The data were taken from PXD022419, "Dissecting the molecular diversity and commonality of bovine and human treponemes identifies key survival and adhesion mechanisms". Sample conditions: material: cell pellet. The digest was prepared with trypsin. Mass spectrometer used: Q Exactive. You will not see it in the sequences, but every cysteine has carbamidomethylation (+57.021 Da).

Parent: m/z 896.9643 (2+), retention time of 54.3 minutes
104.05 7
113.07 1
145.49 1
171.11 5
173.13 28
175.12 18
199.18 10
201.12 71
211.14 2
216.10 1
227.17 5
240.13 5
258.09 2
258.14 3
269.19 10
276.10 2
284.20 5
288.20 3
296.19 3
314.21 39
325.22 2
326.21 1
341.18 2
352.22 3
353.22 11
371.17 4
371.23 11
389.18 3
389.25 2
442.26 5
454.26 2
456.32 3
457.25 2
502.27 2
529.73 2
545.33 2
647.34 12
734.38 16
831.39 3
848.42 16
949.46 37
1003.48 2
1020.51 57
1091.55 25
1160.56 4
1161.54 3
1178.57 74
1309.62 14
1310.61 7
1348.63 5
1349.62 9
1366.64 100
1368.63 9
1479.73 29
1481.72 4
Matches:
1. SLIIGMSAATNSGSNTLR (0.99)
Modifications: none | Elemental formula: C73H129N23O27S | Monoisotopic mass: 1791.9149 Da | Precursor error: -0.5 ppm | Share of listed intensity explained: 87% | Backbone bonds with an ion: 14 of 17 | Residues whose order the peaks leave open: S1-L2, G13-N15
Peak annotations:
| m/z | ion |
|---|---|
| 104.05 | immonium M |
| 171.11 | internal IG |
| 173.13 | a2 |
| 175.12 | y1 |
| 199.18 | internal LI-28 |
| 201.12 | b2 |
| 216.10 | internal TN |
| 227.17 | internal LI |
| 258.09 | internal GMS-18 |
| 276.10 | internal GMS |
| 284.20 | internal IIG |
| 288.20 | y2 |
| 296.19 | b3-18 |
| 314.21 | b3 |
| 389.18 | internal IGMS |
| 389.25 | y3 |
| 647.34 | y6 |
| 734.38 | y7 |
| 831.39 | y8-17 |
| 848.42 | y8 |
| 949.46 | y9 |
| 1003.48 | y10-17 |
| 1020.51 | y10 |
| 1091.55 | y11 |
| 1160.56 | y12-18 |
| 1161.54 | y12-17 |
| 1178.57 | y12 |
| 1309.62 | y13 |
| 1348.63 | y14-18 |
| 1349.62 | y14-17 |
| 1366.64 | y14 |
| 1479.73 | y15 |